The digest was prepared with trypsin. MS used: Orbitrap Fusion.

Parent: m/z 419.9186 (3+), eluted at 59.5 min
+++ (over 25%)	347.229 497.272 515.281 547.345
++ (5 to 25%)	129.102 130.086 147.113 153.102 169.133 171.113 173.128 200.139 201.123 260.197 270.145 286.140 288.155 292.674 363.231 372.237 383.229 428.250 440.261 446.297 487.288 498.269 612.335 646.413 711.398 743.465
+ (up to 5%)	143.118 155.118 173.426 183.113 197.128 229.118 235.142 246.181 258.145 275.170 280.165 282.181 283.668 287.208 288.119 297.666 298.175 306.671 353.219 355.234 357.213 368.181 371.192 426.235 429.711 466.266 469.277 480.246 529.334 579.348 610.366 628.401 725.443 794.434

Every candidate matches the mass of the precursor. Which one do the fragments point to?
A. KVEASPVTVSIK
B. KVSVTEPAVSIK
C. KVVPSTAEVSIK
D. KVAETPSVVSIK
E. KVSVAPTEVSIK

Option: A; peptide: KVEASPVTVSIK.

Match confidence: 99%
Annotation: 129.102 y1-H2O, 130.086 y1-NH3, 147.113 y1, 169.133 PV-CO internal, 173.128 VT-CO internal, 183.113 VT-H2O internal, 197.128 PV internal, 201.123 VT internal, 229.118 VE internal, 258.145 b5++, 260.197 y2, 270.145 TVS-H2O internal, 280.165 PVT-H2O internal, 288.119 EAS internal, 288.155 TVS internal, 297.666 b6-H2O++, 298.175 PVT internal, 306.671 b6++, 347.229 y3, 357.213 b3, 363.231 y7-H2O++, 372.237 y7++, 428.250 b4, 446.297 y4, 487.288 a5, 497.272 b5-H2O, 515.281 b5, 529.334 y5-H2O, 547.345 y5, 612.335 b6, 628.401 y6-H2O, 646.413 y6, 711.398 b7, 743.465 y7, 794.434 b8-H2O